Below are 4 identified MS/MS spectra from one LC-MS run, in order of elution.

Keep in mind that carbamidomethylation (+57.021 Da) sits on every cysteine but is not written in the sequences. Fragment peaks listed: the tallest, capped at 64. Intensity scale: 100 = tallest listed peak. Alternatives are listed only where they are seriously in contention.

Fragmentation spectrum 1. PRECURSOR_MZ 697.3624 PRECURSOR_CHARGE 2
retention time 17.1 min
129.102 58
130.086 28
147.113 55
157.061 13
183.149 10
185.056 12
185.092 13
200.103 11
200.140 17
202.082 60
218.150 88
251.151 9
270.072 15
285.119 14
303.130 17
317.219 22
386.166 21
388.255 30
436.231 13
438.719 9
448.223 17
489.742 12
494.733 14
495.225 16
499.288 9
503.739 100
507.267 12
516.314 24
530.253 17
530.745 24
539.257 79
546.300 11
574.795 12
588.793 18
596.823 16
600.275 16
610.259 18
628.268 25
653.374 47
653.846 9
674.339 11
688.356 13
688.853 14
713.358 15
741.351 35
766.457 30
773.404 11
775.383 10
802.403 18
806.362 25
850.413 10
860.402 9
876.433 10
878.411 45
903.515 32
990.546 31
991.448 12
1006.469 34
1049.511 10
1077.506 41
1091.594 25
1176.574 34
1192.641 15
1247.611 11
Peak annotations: 147.11 is y1; 218.15 is y2; 317.22 is y3; 388.26 is y4; 516.31 is y5; 653.37 is y6; 766.46 is y7; 903.52 is y8; 990.55 is y9; 1091.59 is y10; 546.30 is y10²⁺; 1192.64 is y11; 596.82 is y11²⁺; 653.85 is y12²⁺; 202.08 is b2; 303.13 is b3; 628.27 is b6; 741.35 is b7; 878.41 is b8; 1006.47 is b9; 503.74 is b9²⁺; 1077.51 is b10; 539.26 is b10²⁺; 1176.57 is b11; 588.79 is b11²⁺; 1247.61 is b12; 129.10 is y1-H2O; 130.09 is y1-NH3; 200.14 is y2-H2O; 499.29 is y5-NH3; 185.06 is b2-NH3; 285.12 is b3-H2O; 386.17 is b4-H2O; 610.26 is b6-H2O; 860.40 is b8-H2O; 494.73 is b9-H2O²⁺; 495.23 is b9-NH3²⁺; 530.25 is b10-H2O²⁺; 530.75 is b10-NH3²⁺; 600.28 is a6; 713.36 is a7; 850.41 is a8; 1049.51 is a10; 688.36 is p-H2O²⁺; 688.85 is p-NH3²⁺; 200.10 is int(QA); 251.15 is int(HL); 436.23 is int(HQAV)
Rank 1: SNTTSHLHQAVAK (99%)
Error: -0.5 ppm | Cleavages seen: 12 of 12

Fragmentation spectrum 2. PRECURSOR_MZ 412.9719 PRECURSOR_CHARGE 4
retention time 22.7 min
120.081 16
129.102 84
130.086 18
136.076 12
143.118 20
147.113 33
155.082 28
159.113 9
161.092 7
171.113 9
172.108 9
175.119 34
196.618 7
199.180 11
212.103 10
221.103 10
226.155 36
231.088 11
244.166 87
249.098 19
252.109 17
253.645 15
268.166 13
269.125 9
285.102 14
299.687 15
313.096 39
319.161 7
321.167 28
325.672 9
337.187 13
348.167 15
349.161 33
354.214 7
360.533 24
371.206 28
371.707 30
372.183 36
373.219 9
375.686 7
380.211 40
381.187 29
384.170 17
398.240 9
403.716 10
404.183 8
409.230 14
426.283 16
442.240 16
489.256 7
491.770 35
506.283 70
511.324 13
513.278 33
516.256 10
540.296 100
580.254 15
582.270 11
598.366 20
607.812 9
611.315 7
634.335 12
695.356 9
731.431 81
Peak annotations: 175.12 is y1; 409.23 is y3; 506.28 is y4; 253.65 is y4²⁺; 731.43 is y6; 491.77 is y9²⁺; 540.30 is y10²⁺; 360.53 is y10³⁺; 634.34 is y12²⁺; 212.10 is b3; 269.13 is b4; 489.26 is y4-NH3; 252.11 is int(GGH); 268.17 is int(PGL); 349.16 is int(PGGH)
Rank 1: GGPGLSTPGGHPKPPHR (99%)
Error: -0.5 ppm | Cleavages seen: 9 of 16

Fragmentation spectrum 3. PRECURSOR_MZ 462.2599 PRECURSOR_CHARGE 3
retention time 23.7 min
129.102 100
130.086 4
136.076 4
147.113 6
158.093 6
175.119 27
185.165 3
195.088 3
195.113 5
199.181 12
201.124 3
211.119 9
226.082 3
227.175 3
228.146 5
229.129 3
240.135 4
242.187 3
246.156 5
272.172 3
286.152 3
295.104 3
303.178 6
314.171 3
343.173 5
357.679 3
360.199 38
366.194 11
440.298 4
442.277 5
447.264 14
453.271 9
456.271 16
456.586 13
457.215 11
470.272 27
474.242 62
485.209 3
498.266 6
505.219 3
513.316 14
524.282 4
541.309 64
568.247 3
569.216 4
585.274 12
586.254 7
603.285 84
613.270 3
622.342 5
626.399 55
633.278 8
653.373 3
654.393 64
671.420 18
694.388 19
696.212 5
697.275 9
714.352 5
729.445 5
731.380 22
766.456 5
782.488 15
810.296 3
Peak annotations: 175.12 is y1; 246.16 is y2; 303.18 is y3; 360.20 is y4; 474.24 is y5; 603.29 is y6; 731.38 is y7; 366.19 is y7²⁺; 228.15 is b2; 470.27 is b4; 541.31 is b5; 654.39 is b6; 782.49 is b7; 456.27 is b8²⁺; 158.09 is y1-NH3; 229.13 is y2-NH3; 286.15 is y3-NH3; 343.17 is y4-NH3; 457.22 is y5-NH3; 585.27 is y6-H2O; 586.25 is y6-NH3; 714.35 is y7-NH3; 357.68 is y7-NH3²⁺; 211.12 is b2-NH3; 524.28 is b5-NH3; 447.26 is b8-H2O²⁺; 442.28 is a4; 513.32 is a5; 626.40 is a6; 456.59 is p-NH3³⁺; 242.19 is int(LK); 314.17 is int(LEA)
Rank 1: ARLEALKENGGAR (99%)
Error: -0.3 ppm | Cleavages seen: 10 of 12

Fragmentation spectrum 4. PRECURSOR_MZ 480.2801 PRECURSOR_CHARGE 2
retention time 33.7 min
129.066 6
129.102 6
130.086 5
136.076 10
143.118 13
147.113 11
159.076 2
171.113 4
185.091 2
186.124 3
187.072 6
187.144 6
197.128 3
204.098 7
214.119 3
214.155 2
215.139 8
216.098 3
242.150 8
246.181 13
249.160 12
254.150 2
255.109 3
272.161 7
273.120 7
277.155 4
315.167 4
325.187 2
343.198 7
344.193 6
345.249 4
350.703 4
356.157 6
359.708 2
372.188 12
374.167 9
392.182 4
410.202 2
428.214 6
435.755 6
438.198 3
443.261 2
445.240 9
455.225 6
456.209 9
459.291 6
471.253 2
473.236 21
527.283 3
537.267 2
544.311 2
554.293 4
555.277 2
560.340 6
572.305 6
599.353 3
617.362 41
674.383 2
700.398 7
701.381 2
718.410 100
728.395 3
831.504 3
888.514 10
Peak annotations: 147.11 is y1; 246.18 is y2; 345.25 is y3; 459.29 is y4; 560.34 is y5; 617.36 is y6; 718.41 is y7; 359.71 is y7²⁺; 888.51 is y9; 129.07 is b2; 242.15 is b3; 343.20 is b4; 129.10 is y1-H2O; 130.09 is y1-NH3; 272.16 is y5-NH3²⁺; 599.35 is y6-H2O; 700.40 is y7-H2O; 701.38 is y7-NH3; 350.70 is y7-H2O²⁺; 435.76 is y9-H2O²⁺; 325.19 is b4-H2O; 214.16 is a3; 143.12 is int(GI-CO); 159.08 is int(TG); 171.11 is int(GI); 186.12 is int(NV-CO); 187.14 is int(IT-CO); 197.13 is int(IT-H2O); 214.12 is int(NV); 215.14 is int(IT); 216.10 is int(TN); 255.11 is int(GTN-H2O); 273.12 is int(GTN); 315.17 is int(TNV); 372.19 is int(GTNV); 374.17 is int(TGTN)
Rank 1: AGITGTNVVK (99%)
Error: +0.9 ppm | Cleavages seen: 9 of 9

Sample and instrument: The sample is from Homo sapiens. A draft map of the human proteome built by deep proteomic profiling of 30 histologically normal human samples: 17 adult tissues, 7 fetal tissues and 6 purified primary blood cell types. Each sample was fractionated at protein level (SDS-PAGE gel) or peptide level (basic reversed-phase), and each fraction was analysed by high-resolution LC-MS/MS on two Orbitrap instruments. Sample conditions: clinical group: histologically normal; time: fetal; material: gut; extract: basic reversed-phase peptide fractionation; method: basic reversed-phase fractionation, LTQ Orbitrap Elite; fraction: 17. Precursor fragmentation: HCD.